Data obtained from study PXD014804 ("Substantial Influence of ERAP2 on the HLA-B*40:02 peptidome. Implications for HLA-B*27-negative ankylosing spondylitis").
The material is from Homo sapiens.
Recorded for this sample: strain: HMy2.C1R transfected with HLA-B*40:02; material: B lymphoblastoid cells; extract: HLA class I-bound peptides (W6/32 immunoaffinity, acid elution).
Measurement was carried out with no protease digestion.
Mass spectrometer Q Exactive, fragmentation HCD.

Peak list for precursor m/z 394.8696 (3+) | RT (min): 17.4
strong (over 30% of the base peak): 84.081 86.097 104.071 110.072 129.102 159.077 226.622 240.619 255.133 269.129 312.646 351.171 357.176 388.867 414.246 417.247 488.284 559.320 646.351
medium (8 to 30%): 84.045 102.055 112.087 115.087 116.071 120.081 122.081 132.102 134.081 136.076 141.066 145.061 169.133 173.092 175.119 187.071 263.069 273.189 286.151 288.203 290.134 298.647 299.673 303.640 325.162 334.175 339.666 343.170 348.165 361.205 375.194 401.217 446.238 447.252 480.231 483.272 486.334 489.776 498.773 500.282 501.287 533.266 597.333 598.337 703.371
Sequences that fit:
1. GERHGSAAERL [0.99]
PTMs: none | Theoretical neutral mass: 1181.5901 Da | Error: -2.7 ppm | Explained intensity: 48% | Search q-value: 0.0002 | From protein: Splicing factor 3B subunit 4 (SF3B4, Q15427)
Marked peaks: immonium E-H2O at 84.045, immonium L/I at 86.097, immonium E at 102.055, immonium H at 110.072, immonium R-NH3 at 112.087, y1+ at 132.102, internal-GS at 145.061, a2+ at 159.077, b2+ at 187.071, b4++ at 240.619, b5++ at 269.129, internal-ER at 286.151, y2+ at 288.203, b6-H2O++ at 303.640, b6++ at 312.646, b3-H2O+ at 325.162, b3+ at 343.170, b7++ at 348.165, precursor-H2O+++ at 388.867, y3+ at 417.247, b4+ at 480.231, y4+ at 488.284, y9++ at 498.773, y5+ at 559.320, y6+ at 646.351, y7+ at 703.371